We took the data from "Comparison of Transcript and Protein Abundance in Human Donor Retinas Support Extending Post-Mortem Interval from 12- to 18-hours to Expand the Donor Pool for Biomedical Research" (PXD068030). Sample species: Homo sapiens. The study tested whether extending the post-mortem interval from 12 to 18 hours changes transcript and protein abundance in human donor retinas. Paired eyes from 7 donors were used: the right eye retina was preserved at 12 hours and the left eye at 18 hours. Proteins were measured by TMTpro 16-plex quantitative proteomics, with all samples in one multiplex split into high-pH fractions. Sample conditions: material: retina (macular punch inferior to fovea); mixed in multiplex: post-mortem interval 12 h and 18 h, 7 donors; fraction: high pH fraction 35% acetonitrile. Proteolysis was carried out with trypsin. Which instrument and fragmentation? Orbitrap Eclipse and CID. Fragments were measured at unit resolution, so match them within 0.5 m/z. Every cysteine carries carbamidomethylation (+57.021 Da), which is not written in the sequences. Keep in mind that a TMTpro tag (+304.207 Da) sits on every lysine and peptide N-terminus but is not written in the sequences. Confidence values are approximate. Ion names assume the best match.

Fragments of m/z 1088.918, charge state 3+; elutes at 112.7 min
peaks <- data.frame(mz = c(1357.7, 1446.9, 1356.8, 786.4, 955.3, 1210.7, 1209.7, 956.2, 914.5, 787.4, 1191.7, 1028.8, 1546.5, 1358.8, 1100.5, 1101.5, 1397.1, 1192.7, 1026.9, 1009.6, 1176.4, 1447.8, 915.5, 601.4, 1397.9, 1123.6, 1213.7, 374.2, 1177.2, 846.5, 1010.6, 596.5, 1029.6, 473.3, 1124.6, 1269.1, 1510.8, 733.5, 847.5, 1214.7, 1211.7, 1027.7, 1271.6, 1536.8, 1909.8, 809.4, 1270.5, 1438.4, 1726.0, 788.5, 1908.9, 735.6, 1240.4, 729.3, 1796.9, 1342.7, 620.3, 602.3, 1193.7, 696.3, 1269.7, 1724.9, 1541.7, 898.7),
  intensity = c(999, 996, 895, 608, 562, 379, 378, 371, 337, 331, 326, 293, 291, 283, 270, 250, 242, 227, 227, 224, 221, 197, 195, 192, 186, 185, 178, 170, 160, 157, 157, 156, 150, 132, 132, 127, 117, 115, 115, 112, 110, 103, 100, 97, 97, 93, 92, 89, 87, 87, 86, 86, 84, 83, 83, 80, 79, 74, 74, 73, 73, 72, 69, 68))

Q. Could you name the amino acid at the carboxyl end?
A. R, arginine.

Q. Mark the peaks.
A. y3 374.2, y4 473.3, y5 601.4, y6 729.3, y7 786.4, y8 914.5, y9 1100.5, y10 1213.7, y12^2 735.6, y17 1908.9, y17^2 955.3, y18^2 1028.8, b3 620.3, b4 733.5, b5 846.5, b6 1009.6, b8 1209.7, b9 1356.8, b11 1510.8, b13 1724.9, b14^2 898.7, b16^2 1026.9, b18^2 1176.4, b19^2 1240.4, b20^2 1269.1, b22^2 1397.1, b8-18 1191.7, b25-18^2 1536.8, y7 13C 787.4, y8 13C 915.5, b6 13C 1010.6, b8-18 13C 1192.7, y10 13C 1214.7, b13 13C 1726.0, y17 13C 1909.8

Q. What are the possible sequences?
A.
1. TVDLLYSIFPGDVAQQLWQGQQVQAR	0.99

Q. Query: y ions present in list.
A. y3, y4, y5, y6, y7, y8, y9, y10, y12, y17 and y18.

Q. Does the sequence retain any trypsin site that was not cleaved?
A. Zero missed sites.

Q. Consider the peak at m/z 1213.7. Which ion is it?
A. m/z 1213.7: y10, the last 10 residues (LWQGQQVQAR), charge 1+.